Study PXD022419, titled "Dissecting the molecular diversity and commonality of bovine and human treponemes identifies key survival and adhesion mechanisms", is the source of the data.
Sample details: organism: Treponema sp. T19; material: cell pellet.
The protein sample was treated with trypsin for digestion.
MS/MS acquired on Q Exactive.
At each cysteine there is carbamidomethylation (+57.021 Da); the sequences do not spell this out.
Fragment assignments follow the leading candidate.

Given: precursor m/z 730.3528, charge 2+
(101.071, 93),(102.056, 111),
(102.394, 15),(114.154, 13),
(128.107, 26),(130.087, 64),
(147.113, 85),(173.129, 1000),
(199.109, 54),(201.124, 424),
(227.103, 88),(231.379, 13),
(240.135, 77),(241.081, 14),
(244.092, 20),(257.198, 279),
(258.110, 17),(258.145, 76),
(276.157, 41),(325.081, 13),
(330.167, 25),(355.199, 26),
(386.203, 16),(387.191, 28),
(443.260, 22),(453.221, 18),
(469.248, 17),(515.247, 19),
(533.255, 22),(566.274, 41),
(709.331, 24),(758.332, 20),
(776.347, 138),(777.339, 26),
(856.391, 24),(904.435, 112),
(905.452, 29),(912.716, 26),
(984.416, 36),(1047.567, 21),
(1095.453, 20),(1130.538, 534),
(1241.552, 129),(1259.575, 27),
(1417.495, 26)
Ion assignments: a2 (173.129); y9 (1130.538); b2 (201.124); y6 (776.347); y10-H2O (1241.552); y7 (904.435); immonium E (102.056); immonium Q (101.071); internal-EP (227.103); y1 (147.113); y2-H2O (258.145); y1-NH3 (130.087); internal-EP-CO (199.109); y2 (276.157); y3-NH3 (387.191); y10 (1259.575); internal-PEK (355.199); b3 (330.167); y4 (533.255); internal-NE (244.092); y6-H2O (758.332); y4-H2O (515.247); internal-EQ (258.110); y3-H2O (386.203)
Match: TVEPEKNEEQEK
Conf.: near certain
Lower-ranked matches: n/a
Precursor error: +4.9 ppm | From protein: Treponemal membrane protein A (HMPREF9195_01440, A0AA87NPU8) | Measured neutral mass: 1458.691 Da | Residues whose order the peaks leave open: T1-V2, P4-E5, N7-E8, E9-Q10